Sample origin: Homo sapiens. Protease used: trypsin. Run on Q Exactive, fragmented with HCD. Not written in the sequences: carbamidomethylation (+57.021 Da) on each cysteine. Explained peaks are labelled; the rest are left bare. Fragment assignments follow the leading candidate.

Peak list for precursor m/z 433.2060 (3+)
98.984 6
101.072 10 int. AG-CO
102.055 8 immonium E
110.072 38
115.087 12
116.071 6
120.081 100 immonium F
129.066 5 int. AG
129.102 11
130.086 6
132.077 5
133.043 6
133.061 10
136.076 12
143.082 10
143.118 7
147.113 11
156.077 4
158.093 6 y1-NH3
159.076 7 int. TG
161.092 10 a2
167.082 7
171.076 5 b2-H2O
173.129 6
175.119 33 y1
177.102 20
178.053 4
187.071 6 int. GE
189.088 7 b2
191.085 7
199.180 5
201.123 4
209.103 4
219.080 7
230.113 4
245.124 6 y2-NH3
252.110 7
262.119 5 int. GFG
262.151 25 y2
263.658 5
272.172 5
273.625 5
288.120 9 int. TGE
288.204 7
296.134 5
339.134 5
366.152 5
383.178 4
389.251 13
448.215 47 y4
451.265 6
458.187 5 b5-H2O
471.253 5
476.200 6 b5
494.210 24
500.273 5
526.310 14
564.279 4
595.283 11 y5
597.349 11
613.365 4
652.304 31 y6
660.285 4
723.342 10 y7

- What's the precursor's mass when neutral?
  1296.596 Da [(m/z − 1.00728) × 3].

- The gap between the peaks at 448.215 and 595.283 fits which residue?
  Delta = 147.068; match: phenylalanine (F) (residue mass 147.068).

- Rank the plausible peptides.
  TSTGEVAGFGESR
Confidence in the match: very high

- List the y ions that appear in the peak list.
  y1, y2, y4, y5, y6 and y7.

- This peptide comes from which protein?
  Multifunctional protein CAD (CAD, P27708), residues 1283 to 1295.

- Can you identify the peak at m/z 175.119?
  m/z 175.119 is labelled y1, which refers to the last residue (R), charge 1+.

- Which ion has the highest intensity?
  The ion at m/z 120.081 is immonium F, corresponding to the immonium ion of phenylalanine.